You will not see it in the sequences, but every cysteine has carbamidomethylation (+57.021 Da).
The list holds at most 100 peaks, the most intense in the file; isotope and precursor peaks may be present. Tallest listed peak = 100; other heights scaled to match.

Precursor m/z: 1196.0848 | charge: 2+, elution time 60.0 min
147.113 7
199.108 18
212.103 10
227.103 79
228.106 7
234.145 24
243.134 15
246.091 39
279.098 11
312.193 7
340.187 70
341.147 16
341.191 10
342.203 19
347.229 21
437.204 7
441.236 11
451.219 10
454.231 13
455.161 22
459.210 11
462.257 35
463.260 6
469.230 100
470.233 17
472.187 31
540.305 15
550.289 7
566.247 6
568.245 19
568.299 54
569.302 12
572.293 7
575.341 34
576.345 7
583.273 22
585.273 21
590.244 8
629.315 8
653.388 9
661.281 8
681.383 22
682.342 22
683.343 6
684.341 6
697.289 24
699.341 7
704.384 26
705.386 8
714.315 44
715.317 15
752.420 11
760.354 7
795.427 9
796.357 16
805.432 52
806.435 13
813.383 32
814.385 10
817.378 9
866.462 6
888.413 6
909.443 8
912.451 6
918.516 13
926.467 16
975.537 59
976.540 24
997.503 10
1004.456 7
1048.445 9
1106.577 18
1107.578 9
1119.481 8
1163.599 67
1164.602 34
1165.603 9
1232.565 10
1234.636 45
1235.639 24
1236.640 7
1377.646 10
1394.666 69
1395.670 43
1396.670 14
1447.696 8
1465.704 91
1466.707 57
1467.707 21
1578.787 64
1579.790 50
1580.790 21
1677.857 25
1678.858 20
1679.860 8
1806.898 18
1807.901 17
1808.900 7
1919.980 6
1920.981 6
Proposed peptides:
1. MNPELEVLACAGMGLTELDLSK (0.99)
PTMs: only the fixed ones
Chemical formula: C101H171N25O35S3
Calculated monoisotopic mass: 2390.1532 Da
Mass error: +0.8 ppm
Bond coverage: 19 of 21
Stretches of unproven order: M1-N2, P3-E4
Explained peaks:
ion	m/z
internal PELE	469.230
y14	1465.704
internal PE	227.103
internal PEL	340.187
y13	1394.666
y11	1163.599
y15	1578.787
y9	975.537
y14 isotope	1466.707
internal PELEV	568.299
y7	805.432
y15 isotope	1579.790
y12	1234.636
b6	714.315
y13 isotope	1395.670
b2	246.091
y4	462.257
y5	575.341
y11 isotope	1164.602
b7	813.383
b4	472.187
y6	704.384
y16	1677.857
b6-NH3	697.289
y9 isotope	976.540
y2	234.145
y12 isotope	1235.639
b4-NH3	455.161
internal PELEVL	681.383
y3	347.229
y15 2nd isotope	1580.790
y14 2nd isotope	1467.707
b5	585.273
y16 isotope	1678.858
b5-NH3	568.245
internal LEV	342.203
y17	1806.898
y10	1106.577
internal PE-CO	199.108
internal PELE isotope	470.233
y17 isotope	1807.901
b7-NH3	796.357
internal NPE	341.147
b8	926.467
b6 isotope	715.317
internal EL	243.134
y13 2nd isotope	1396.670
y8	918.516
internal NPEL	454.231
y7 isotope	806.435
internal PELEV isotope	569.302
internal TELD	459.210
internal PEL isotope	341.191
b7 isotope	814.385
b9	997.503
y13-NH3	1377.646
internal NP	212.103
y11 2nd isotope	1165.603
y10 isotope	1107.578
y14-H2O	1447.696
y6 isotope	705.386
y16 2nd isotope	1679.860
b8-NH3	909.443
internal PE isotope	228.106
y12 2nd isotope	1236.640
y1	147.113
y5 isotope	576.345
y17 2nd isotope	1808.900
y18 isotope	1920.981
y18	1919.980
y4 isotope	463.260

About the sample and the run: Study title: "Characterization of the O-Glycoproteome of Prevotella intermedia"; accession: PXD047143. Organism of origin: Prevotella intermedia ATCC 25611 = DSM 20706. Experimental condition: strain: ATCC 25611. The peptides result from digestion with trypsin. Spectra from Orbitrap Fusion Lumos.